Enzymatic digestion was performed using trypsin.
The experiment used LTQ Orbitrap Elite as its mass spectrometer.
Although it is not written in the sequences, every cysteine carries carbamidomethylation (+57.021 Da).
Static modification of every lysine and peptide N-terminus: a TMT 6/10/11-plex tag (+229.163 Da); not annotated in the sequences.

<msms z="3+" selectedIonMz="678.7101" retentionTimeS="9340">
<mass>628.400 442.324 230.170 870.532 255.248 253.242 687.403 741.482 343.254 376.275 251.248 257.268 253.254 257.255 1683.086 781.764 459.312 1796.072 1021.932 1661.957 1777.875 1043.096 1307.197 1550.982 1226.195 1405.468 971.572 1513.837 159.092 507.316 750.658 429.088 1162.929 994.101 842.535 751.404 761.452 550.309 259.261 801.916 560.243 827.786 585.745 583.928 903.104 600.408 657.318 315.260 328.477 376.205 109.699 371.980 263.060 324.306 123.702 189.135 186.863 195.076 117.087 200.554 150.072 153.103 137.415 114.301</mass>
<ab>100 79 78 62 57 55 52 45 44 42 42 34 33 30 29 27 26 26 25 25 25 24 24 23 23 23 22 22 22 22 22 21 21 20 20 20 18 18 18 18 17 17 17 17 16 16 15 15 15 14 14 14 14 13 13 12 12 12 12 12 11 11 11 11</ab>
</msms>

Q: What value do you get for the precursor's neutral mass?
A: First m/z − 1.00728, then × 3: 2033.108 Da.

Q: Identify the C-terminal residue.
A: Lysine (K).

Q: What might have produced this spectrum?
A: LVWLETPTNPM(ox)MK
Probability: 98%
Close rivals: n/a

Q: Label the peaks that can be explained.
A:
y1: 376.275
y2: 507.316
y4: 751.404
y4^2: 376.205
b1: 343.254
b2: 442.324
b3: 628.400
b4: 741.482
b5: 870.532
b6: 971.572
y4-64: 687.403
a1: 315.260
a3: 600.408
a5: 842.535
imm W: 159.092
intact tag: 230.170

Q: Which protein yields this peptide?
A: Cystathionine gamma-lyase (A0A3Q2CUV2), residues 158 to 170.

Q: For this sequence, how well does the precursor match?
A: The calculated value is m/z 678.7105, and the resulting error is -0.5 ppm.